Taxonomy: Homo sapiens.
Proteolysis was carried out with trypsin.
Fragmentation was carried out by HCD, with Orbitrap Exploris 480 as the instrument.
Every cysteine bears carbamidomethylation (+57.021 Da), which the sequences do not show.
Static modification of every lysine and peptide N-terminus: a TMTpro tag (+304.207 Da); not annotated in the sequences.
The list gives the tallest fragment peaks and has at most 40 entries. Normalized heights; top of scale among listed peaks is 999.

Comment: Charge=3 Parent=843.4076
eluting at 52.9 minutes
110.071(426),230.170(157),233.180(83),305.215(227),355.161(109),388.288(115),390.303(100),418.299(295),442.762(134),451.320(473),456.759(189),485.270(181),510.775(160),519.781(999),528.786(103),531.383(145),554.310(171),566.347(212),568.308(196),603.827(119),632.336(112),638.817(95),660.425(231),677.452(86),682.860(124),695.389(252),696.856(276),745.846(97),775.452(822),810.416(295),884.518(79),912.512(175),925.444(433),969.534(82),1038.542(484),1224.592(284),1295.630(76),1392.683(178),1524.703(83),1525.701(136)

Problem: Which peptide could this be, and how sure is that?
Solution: ILEDHGS[+79.9663]PAGEIDDEDK
Posterior probability: 99%

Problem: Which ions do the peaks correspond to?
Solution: imm(H) (110.071) | tag ion (305.215) | internal PAGE (355.161) | a1 (390.303) | b1 (418.299) | y1 (451.320) | b5++ (456.759) | b6++ (485.270) | b7-H3PO4++ (519.781) | b2 (531.383) | y2 (566.347) | b8-H3PO4++ (568.308) | b9-H3PO4++ (603.827) | b10-H3PO4++ (632.336) | b3 (660.425) | y3 (695.389) | b11++ (745.846) | b4 (775.452) | y4 (810.416) | a5 (884.518) | b5 (912.512) | y5 (925.444) | b6 (969.534) | y8 (1224.592) | y9 (1295.630) | y10 (1392.683)

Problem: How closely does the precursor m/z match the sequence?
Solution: m/z calculated: 843.4065. Resulting error: +1.3 ppm.